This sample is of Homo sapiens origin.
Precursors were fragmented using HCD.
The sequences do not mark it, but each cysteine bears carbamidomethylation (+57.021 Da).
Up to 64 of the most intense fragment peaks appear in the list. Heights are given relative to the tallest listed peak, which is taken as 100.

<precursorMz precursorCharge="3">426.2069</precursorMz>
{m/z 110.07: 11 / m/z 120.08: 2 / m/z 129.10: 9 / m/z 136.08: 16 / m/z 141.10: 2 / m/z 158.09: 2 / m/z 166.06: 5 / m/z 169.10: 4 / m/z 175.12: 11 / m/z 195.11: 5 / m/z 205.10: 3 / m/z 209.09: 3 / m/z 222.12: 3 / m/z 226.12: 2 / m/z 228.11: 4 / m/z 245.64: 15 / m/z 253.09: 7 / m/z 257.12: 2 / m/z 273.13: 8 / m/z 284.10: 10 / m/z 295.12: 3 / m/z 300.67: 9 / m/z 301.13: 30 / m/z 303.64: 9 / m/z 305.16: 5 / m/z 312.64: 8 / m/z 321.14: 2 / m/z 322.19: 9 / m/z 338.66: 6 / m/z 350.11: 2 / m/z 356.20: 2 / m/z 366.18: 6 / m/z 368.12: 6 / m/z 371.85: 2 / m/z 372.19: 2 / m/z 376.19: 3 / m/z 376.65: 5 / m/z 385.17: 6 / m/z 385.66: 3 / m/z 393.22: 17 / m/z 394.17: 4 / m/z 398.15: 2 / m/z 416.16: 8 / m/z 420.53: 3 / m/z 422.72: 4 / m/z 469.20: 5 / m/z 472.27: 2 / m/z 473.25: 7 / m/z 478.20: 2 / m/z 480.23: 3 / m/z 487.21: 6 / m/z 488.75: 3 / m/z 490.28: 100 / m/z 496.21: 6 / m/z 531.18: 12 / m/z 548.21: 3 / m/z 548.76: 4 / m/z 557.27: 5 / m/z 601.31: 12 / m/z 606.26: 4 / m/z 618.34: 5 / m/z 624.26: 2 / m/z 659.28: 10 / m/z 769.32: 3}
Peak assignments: 175.12 y1 +R | 322.19 y2 +F | 393.22 y3 +A | 490.28 y4 +P | 245.64 y4++ | 618.34 y5 +Q | 488.75 y8++ +DDK | 557.27 y9++ +H | 371.85 y9+++ | 301.13 b2 +YH | 416.16 b3 +D | 531.18 b4 +D | 659.28 b5 +K | 394.17 b6++ +Q | 158.09 y1-NH3 | 305.16 y2-NH3 | 472.27 y4-H2O | 473.25 y4-NH3 | 601.31 y5-NH3 | 422.72 y7-NH3++ | 480.23 y8-NH3++ | 548.76 y9-NH3++ | 398.15 b3-H2O | 321.14 b5-H2O++ | 769.32 b6-H2O | 385.17 b6-H2O++ | 385.66 b6-NH3++ | 273.13 a2 | 420.53 precursor-NH3+++ | 141.10 PA-CO internal | 169.10 PA internal | 226.12 QP internal | 253.09 HD internal | 368.12 HDD internal | 372.19 DKQ internal | 487.21 DDKQ internal | 496.21 HDDK internal | 110.07 immonium H | 120.08 immonium F | 136.08 immonium Y
Interpretation: YHDDKQPAFR (prob. 99%)
Modifications: none | Molecular formula: C57H81N17O17 | Protein match: Glucoside xylosyltransferase 1 (GXYLT1, Q4G148) | Order not shown by the fragments: none